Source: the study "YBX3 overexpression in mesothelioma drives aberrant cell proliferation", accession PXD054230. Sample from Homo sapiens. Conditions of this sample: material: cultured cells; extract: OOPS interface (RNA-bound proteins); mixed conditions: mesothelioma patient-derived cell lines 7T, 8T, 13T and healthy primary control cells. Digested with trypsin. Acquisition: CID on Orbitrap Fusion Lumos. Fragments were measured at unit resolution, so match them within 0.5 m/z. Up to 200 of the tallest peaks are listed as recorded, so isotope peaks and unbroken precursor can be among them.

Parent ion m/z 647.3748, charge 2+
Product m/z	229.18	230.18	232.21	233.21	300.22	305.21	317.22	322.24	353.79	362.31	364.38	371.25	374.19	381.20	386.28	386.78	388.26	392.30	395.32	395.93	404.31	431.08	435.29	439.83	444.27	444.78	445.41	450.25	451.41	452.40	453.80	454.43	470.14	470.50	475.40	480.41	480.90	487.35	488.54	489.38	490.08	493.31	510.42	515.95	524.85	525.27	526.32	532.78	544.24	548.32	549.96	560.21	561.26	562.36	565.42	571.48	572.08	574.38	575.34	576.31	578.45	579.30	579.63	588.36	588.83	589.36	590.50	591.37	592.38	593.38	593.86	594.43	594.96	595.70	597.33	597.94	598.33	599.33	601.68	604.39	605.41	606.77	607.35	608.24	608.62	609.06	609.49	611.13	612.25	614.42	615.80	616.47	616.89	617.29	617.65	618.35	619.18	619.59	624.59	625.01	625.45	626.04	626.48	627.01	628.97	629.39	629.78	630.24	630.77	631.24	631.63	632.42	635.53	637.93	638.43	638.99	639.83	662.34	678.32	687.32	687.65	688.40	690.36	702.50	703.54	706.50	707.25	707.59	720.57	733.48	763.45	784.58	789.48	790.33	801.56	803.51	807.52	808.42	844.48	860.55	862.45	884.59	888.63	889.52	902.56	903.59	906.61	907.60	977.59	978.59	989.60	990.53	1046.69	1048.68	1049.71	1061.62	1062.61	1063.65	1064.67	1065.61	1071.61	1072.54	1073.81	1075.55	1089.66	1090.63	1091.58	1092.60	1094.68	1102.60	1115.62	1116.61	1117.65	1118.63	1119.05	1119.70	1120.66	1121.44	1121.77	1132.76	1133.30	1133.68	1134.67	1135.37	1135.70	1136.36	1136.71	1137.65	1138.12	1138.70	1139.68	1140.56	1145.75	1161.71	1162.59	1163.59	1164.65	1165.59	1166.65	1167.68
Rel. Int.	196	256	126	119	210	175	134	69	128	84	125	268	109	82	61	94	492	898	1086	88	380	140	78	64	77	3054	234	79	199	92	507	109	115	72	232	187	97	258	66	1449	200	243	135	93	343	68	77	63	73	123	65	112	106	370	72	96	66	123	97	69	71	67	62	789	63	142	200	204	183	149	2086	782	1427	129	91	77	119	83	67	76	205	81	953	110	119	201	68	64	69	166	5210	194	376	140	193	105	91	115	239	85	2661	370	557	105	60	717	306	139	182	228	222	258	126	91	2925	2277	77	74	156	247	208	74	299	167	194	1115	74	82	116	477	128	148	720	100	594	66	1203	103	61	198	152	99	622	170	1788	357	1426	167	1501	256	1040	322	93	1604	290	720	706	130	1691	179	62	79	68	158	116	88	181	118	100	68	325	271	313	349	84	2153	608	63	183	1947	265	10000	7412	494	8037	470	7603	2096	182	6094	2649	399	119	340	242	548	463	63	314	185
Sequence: (tmtpro)-STNVTVAAAR [0.99]
Formula: C48[13C]7H97N15[15N]2O18 | Calculated mass: 1292.7373 Da | Explained intensity: 19% | Bonds covered: 9 of 9 | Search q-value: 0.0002 | Source protein: DBIRD complex subunit ZNF326 (ZNF326, Q5BKZ1) | Location: 226-235 | Neutral mass: 1292.735 Da
Explained peaks:
300.22	y3-17
371.25	y4-17
388.26	y4
392.30	b1
475.40	b2-18
487.35	y5
488.54	y5+i
493.31	b2
588.36	y6
607.35	b3
608.24	b3+i
638.43	prec-18^2
706.50	b4
789.48	b5-18
790.33	b5-18+i
801.56	y8
807.52	b5
808.42	b5+i
888.63	b6-18
902.56	y9
903.59	y9+i
906.61	b6
907.60	b6+i
977.59	b7
978.59	b7+i
1048.68	b8
1049.71	b8+i
1119.70	b9
1120.66	b9+i